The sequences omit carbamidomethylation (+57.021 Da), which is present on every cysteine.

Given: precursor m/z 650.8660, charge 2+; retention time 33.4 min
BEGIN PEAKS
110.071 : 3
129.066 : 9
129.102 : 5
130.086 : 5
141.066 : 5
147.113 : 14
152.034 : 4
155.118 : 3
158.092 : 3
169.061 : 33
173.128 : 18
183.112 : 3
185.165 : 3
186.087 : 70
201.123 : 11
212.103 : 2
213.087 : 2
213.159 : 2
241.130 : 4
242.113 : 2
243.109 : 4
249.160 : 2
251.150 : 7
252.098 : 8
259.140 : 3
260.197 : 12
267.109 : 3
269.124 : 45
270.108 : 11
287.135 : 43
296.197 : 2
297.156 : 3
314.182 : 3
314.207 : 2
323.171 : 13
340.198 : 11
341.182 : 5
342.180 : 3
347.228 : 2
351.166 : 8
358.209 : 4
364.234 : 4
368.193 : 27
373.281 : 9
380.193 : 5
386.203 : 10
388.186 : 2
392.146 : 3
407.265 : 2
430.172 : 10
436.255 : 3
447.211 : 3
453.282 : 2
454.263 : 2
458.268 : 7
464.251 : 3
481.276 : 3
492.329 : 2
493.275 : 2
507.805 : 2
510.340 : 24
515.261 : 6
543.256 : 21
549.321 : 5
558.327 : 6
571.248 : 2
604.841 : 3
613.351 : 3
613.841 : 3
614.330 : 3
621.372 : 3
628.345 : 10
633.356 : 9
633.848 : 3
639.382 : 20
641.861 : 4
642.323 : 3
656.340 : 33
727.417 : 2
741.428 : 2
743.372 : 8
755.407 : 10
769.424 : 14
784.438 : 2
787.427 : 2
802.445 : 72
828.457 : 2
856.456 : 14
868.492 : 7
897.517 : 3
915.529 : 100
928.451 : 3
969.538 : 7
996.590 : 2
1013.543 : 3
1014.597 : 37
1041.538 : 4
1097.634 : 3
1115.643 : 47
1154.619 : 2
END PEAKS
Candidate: GQTVIYEHLLK (prob. 99%)
PTMs: none
Monoisotopic mass: 1299.7187 Da
Cleavages seen: 9 of 10
Precursor neutral mass: 1299.717 Da
Peak assignments: 147.113: y1 | 260.197: y2 | 373.281: y3 | 510.340: y4 | 639.382: y5 | 802.445: y6 | 915.529: y7 | 458.268: y7^2 | 1014.597: y8 | 507.805: y8^2 | 1115.643: y9 | 558.327: y9^2 | 186.087: b2 | 287.135: b3 | 386.203: b4 | 928.451: b8 | 1041.538: b9 | 1154.619: b10 | 129.102: y1-H2O | 130.086: y1-NH3 | 492.329: y4-H2O | 621.372: y5-H2O | 784.438: y6-H2O | 897.517: y7-H2O | 996.590: y8-H2O | 1097.634: y9-H2O | 549.321: y9-H2O^2 | 613.351: y10-H2O^2 | 613.841: y10-NH3^2 | 169.061: b2-NH3 | 269.124: b3-H2O | 270.108: b3-NH3 | 368.193: b4-H2O | 481.276: b5-H2O | 158.092: a2 | 259.140: a3 | 358.209: a4 | 1013.543: a9 | 641.861: p-H2O^2 | 173.128: internal-TV-CO | 183.112: internal-TV-H2O | 185.165: internal-VI-CO | 201.123: internal-TV | 213.159: internal-VI | 251.150: internal-HL | 267.109: internal-EH | 296.197: internal-TVI-H2O | 314.207: internal-TVI | 364.234: internal-HLL | 380.193: internal-EHL | 430.172: internal-YEH | 493.275: internal-EHLL | 543.256: internal-IYEH | 110.071: Imm-H

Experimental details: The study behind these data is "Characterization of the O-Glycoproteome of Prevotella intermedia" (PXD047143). Organism(s): Prevotella intermedia ATCC 25611 = DSM 20706. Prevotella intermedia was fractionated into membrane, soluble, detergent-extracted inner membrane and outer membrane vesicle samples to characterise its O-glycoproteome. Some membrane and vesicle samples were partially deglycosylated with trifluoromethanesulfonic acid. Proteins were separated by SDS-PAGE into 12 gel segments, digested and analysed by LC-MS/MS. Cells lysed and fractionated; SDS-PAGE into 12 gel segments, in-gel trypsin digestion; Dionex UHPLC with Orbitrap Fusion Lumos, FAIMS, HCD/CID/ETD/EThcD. The sample: strain: ATCC 25611. The peptides come from proteins digested with trypsin. Spectra were acquired on Orbitrap Fusion Lumos.